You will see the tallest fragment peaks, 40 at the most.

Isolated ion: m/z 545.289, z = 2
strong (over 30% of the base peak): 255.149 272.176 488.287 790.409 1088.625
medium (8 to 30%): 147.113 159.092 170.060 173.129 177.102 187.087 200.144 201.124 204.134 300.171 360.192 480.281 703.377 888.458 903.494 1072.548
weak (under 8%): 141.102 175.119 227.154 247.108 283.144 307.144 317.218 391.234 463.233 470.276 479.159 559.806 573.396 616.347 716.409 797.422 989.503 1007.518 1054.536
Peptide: WLSSQPPFK (confident)
Molecular formula: C53H76N12O13; Theoretical neutral mass: 1088.5655 Da; Cleavages seen: 7 of 8; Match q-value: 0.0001; Source protein: Cyclin-T1 (Ccnt1, Q9QWV9); Position in protein: 334-342; Observed mass: 1088.563 Da
Peaks accounted for: y1 (147.11), y3 (391.23), y4 (488.29), y5 (616.35), y6 (703.38), y7 (790.41), y8 (903.49), b2 (300.17), y4-18 (470.28), a2 (272.18), internal LS-28 (173.13), internal LS (201.12), W immonium (159.09)

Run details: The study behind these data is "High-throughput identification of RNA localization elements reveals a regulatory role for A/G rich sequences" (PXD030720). Taxonomy: Mus musculus. Protease: trypsin. Acquired on Q Exactive HF. Note that fragments of known charge are reported as if singly charged.